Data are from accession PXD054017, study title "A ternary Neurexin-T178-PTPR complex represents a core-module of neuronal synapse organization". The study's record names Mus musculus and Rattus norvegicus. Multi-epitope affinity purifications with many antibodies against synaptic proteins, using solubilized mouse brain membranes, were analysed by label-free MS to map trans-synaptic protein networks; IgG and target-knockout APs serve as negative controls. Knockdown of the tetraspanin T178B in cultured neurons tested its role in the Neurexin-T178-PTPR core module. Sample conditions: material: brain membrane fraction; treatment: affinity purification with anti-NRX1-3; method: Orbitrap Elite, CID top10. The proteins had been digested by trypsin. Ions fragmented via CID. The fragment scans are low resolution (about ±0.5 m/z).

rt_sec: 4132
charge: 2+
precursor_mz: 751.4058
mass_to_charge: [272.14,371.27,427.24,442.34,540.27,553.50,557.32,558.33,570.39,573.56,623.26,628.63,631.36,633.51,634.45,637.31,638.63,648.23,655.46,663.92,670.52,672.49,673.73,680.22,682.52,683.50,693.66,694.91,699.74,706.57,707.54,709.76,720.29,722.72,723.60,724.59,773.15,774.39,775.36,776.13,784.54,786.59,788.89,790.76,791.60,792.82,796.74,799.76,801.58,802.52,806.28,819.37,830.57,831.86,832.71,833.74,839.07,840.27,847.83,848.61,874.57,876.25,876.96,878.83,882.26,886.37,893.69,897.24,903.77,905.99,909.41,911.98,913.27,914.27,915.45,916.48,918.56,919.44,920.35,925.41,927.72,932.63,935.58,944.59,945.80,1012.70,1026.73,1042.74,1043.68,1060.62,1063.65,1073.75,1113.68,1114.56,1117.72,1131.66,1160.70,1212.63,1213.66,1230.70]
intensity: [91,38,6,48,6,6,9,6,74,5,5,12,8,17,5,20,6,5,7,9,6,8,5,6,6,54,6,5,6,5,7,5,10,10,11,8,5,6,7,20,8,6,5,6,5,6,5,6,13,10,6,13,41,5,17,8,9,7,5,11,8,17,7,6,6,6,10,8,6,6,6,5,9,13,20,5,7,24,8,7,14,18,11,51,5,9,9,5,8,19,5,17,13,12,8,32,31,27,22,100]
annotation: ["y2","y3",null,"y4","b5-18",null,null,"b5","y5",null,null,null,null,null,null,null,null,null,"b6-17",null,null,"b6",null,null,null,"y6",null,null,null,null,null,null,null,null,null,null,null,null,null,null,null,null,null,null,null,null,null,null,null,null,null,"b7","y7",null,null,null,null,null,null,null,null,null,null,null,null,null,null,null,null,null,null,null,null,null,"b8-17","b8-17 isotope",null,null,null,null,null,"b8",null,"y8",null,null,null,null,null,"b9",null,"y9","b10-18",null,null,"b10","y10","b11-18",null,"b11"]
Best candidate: LDLSENFLQAVPR (confident)
Mods: none
Molecular formula: C67H108N18O21
Theoretical neutral mass: 1500.7936 Da
Precursor mass error: +2.3 ppm
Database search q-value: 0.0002
Protein match: Slit homolog 1 protein (Slit1, Q80TR4)
Position in protein: 138-150
Precursor neutral mass: 1500.797 Da
Residues whose order the peaks leave open: L1-L3, P12-R13